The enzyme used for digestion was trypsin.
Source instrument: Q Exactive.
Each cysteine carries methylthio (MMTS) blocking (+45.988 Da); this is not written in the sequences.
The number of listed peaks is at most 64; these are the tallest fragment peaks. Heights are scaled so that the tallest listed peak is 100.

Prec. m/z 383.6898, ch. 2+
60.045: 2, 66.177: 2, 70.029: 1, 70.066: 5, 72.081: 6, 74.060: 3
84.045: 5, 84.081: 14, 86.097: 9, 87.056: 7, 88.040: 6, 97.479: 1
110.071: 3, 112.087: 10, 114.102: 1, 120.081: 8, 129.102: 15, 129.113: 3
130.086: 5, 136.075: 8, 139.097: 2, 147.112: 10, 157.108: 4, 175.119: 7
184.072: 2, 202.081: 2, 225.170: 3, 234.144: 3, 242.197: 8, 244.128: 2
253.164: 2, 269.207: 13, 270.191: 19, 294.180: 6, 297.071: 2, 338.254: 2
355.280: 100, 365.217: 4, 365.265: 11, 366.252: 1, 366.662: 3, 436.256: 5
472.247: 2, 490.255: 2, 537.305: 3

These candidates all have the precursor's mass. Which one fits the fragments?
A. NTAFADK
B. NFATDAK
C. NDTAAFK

C; NDTAAFK. The counts of b and y ions that match are 1 for A, 1 for B and 5 for C.

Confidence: high
What each peak is: imm T (74.060) | imm K-NH3 (84.081) | a1 (87.056) | imm D (88.040) | imm F (120.081) | y1-H2O (129.102) | y1-NH3 (130.086) | y1 (147.112) | a2 (202.081) | y2 (294.180) | y3 (365.217) | y4 (436.256) | y5 (537.305)